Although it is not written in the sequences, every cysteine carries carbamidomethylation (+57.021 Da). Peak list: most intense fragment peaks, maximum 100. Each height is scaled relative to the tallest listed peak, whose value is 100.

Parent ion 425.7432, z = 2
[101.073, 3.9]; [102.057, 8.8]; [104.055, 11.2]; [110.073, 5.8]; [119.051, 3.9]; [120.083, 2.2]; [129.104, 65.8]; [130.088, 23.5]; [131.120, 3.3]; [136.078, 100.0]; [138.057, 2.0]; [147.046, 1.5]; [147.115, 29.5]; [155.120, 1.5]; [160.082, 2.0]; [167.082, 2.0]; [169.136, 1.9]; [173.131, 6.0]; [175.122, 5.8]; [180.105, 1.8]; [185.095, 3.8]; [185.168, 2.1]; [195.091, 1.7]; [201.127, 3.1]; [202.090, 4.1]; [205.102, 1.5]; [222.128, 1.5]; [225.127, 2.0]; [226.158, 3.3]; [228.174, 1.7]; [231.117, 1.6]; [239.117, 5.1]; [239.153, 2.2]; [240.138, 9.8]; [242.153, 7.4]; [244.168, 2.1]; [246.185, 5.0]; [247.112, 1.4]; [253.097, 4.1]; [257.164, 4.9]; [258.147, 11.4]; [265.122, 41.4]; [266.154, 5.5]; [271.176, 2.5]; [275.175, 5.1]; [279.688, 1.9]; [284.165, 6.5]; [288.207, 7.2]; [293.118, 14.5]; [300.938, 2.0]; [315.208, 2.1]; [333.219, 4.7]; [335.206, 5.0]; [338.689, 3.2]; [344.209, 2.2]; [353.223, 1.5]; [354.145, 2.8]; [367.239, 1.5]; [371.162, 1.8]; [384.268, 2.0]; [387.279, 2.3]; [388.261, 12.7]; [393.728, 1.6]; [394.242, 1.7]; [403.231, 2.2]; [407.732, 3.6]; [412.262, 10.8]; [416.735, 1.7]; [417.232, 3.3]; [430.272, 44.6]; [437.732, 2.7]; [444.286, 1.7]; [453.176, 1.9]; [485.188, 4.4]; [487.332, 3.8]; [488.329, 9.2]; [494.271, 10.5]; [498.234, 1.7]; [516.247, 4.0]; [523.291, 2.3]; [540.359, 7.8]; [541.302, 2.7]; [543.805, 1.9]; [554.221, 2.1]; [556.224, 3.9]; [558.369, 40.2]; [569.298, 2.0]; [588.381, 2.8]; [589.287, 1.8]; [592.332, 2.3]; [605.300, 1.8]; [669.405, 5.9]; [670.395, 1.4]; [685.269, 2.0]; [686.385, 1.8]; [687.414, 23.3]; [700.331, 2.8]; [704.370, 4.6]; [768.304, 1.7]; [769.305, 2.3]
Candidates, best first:
#1 YEKPSVK (99%)
PTMs: none | Chemical formula: C39H63N9O12 | Monoisotopic mass: 849.4596 Da | Explained intensity: 69% | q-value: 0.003 | Precursor neutral mass: 849.472 Da | Specificity: one end was not made by the enzyme | Stretches of unproven order: none
Marked peaks: imm. Y at 136.078, y1-H2O at 129.104, y4 at 430.272, a2 at 265.122, y5 at 558.369, y1 at 147.115, y1-NH3 at 130.088, y6 at 687.414, b2 at 293.118, int(EK) at 258.147, y4-H2O at 412.262, int(EK-H2O) at 240.138, imm. E at 102.057, y5-H2O at 540.359, int(PSV) at 284.165, y6-H2O at 669.405, int(PSV-H2O) at 266.154, y2 at 246.185, y6-H2O++ at 335.206, y3 at 333.219, b6 at 704.370, int(PS) at 185.095, int(KP) at 226.158, precursor-NH3++ at 417.232, y5-NH3++ at 271.176, y6++ at 344.209, y3-H2O at 315.208, int(PS-H2O) at 167.082, y5++ at 279.688, b5 at 605.300, y2-H2O at 228.174, precursor-H2O++ at 416.735

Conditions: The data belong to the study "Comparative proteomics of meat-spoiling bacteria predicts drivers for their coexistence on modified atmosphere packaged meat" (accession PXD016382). Sample conditions: material: bacterial cells; medium: meat simulation medium; time: exponential growth phase. Proteins were cut into peptides with trypsin. Fragmentation by HCD; spectra measured on Q Exactive HF-X.